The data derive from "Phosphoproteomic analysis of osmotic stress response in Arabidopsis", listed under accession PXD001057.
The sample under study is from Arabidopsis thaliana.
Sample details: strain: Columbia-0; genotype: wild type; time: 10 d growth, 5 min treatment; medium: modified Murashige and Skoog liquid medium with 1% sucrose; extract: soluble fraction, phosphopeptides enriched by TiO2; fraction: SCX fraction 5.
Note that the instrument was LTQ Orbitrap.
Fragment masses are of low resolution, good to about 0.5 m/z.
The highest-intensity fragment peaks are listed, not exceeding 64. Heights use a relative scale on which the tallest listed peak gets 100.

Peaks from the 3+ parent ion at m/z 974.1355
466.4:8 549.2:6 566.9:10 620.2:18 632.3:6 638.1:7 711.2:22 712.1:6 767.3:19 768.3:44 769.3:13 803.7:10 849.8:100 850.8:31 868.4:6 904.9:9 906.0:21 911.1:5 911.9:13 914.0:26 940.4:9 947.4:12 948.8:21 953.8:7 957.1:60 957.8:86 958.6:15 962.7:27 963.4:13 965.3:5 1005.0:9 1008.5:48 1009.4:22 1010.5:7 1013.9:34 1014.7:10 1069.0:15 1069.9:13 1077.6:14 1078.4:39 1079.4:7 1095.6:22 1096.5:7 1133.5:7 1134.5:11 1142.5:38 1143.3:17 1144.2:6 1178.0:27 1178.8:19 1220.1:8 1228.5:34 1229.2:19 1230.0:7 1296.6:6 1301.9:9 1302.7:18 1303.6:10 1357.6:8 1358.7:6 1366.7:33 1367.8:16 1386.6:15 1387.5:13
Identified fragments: 549.2 is b4-H2O; 566.9 is y15(3+); 620.2 is b5-H2O; 638.1 is b5; 711.2 is y13(2+); 767.3 is b6; 768.3 is y14(2+); 803.7 is y7; 849.8 is y15(2+); 868.4 is y23(3+); 957.1 is y17(2+); 1008.5 is b8; 1009.4 is b8 iso1; 1013.9 is y18(2+); 1077.6 is y19(2+) or b9-H2O; 1078.4 is b9-NH3; 1079.4 is b9-NH3 iso1; 1095.6 is b9; 1096.5 is b9 iso1; 1142.5 is y20(2+); 1178.0 is y21(2+); 1228.5 is y22(2+); 1301.9 is y23(2+); 1386.6 is b11; 1387.5 is b11 iso1
Rank 1: [Acetyl]-M[Oxidation]EFTAEQLSQYNGTDESKPIYVAIK (confidence 0.99)
Modifications: acetylation on the N-terminus and oxidation on M1; Precursor error: -0.0 ppm; Matched intensity: 52%; Backbone bonds with an ion: 12 of 24; Protein match: Probable steroid-binding protein 3 (MP3, Q9SK39); Residues: 1-25; Protein's organism: Arabidopsis thaliana; Stretches of unproven order: M1-E2, G13-K18, P19-K25